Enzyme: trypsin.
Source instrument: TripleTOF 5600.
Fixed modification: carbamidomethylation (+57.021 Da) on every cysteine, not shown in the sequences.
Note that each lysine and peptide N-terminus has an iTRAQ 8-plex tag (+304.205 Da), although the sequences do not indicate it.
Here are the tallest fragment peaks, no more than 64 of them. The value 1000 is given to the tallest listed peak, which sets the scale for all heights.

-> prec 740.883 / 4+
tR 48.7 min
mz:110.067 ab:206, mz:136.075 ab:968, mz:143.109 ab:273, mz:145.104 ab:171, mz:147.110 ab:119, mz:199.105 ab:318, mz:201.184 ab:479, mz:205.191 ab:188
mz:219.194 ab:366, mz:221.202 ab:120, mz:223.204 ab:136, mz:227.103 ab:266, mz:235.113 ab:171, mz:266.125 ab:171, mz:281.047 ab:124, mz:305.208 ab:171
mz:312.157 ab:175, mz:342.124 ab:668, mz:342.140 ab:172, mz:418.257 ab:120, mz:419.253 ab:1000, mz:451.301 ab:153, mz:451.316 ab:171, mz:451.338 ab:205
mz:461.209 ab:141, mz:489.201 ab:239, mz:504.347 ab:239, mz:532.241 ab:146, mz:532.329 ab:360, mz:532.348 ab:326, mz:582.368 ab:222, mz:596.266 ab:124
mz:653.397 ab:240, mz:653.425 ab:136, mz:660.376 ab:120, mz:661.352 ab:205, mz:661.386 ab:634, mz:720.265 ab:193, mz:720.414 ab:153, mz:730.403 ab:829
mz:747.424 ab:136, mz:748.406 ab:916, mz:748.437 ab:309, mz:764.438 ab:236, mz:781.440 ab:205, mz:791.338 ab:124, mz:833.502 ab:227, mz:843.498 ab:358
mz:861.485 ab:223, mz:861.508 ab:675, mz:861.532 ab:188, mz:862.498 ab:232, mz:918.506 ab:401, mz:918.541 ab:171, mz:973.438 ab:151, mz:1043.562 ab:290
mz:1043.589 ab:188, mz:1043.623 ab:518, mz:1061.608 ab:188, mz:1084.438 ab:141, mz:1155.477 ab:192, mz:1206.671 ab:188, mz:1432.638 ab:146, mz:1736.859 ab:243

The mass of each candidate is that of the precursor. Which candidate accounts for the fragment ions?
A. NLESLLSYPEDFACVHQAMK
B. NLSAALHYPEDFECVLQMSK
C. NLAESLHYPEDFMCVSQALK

A.

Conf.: confident, 99%
Peaks accounted for: 136.075 [imm Y], 227.103 [int PE], 266.125 [int HQ], 419.253 [b_1], 451.316 [y_1], 489.201 [int PEDF], 504.347 [a_2], 532.348 [b_2], 582.368 [y_2], 653.397 [y_3], 661.386 [b_3], 720.265 [int PEDFAC], 720.414 [a_4], 730.403 [b_4-H2O], 748.406 [b_4], 764.438 [y_4-NH3], 781.440 [y_4], 833.502 [a_5], 843.498 [b_5-H2O], 861.508 [b_5], 918.506 [y_5], 1043.589 [b_7-H2O], 1061.608 [b_7], 1206.671 [b_8-H2O], 1736.859 [y_12]